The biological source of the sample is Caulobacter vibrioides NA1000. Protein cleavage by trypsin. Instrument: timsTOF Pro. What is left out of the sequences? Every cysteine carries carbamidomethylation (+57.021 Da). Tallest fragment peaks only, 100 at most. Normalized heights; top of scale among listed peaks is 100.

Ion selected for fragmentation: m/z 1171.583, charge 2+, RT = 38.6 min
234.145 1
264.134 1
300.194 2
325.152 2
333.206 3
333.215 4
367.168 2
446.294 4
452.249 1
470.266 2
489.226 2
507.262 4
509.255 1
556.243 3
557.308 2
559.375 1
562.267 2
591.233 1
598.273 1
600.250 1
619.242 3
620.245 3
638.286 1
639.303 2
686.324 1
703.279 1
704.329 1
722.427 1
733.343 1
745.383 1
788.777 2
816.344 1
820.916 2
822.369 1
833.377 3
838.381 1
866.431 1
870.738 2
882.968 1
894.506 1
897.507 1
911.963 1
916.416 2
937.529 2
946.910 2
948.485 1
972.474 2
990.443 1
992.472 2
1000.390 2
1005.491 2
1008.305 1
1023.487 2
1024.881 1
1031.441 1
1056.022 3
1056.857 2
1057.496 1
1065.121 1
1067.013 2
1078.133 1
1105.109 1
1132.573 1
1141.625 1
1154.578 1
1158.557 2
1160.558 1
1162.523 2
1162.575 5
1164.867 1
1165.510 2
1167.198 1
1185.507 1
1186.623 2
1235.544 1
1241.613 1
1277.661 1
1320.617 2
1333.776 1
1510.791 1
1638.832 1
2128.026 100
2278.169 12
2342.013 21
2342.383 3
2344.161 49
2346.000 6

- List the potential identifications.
  TIPSASM[Oxidation]EPNLYQGDYIIVSK (prob. 99%)

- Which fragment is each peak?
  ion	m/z
y2	234.145
y3	333.215
y4	446.294
y5	559.375
y8	894.506
y14	1638.832
y17++	972.474
y19	2128.026
b5	470.266
b7	704.329
b8	833.377
b12	1320.617
y19-NH3++	1056.022
b5-H2O	452.249
b7-H2O	686.324
b9-CH4SO	866.431
prec-H2O++	1162.575
int. IVS	300.194
int. PSASM[Oxidation]E	619.242